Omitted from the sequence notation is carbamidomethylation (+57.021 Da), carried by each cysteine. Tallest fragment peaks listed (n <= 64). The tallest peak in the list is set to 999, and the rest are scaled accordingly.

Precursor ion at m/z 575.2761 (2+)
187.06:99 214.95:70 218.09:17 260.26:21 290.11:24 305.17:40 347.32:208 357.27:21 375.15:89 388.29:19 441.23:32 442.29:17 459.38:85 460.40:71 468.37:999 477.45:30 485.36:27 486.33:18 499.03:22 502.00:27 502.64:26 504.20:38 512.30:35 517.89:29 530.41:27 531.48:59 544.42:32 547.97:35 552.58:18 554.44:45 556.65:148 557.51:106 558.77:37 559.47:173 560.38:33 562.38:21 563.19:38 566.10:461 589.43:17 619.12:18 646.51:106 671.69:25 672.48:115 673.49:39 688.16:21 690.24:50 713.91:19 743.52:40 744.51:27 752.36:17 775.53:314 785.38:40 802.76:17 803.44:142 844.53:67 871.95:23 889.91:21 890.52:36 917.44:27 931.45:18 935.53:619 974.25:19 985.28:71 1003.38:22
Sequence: DVCEDAISIK [about even]; or DVCEDALSIK [less likely]; or DVCEDALSLK [less likely]
Mass alone cannot separate the I and L versions.
Neutral mass: 1148.538 Da
What each peak is (first sequence): y2 (260.26); y3 (347.32); y4 (460.40); y5 (531.48); y6 (646.51); y7 (775.53); y8 (935.53); y8++ (468.37); y9++ (517.89); b3 (375.15); b4 (504.20); b6 (690.24); b7 (803.44); b8 (890.52); b9 (1003.38); y8-H2O (917.44); y8-H2O++ (459.38); b3-H2O (357.27); b7-H2O (785.38); a2 (187.06); p-H2O++ (566.10)

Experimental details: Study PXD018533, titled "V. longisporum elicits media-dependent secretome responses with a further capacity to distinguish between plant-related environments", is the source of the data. The material is from Verticillium longisporum. Sample conditions: strain: Vl43; material: culture supernatant (exoproteome); medium: simulated xylem medium; time: 4 days in test medium after 4 days pre-culture. Peptides were produced with trypsin as the protease. MS2 spectra: CID, acquired on LTQ Orbitrap Velos. Low-resolution MS/MS; allow 0.5 m/z on fragment masses.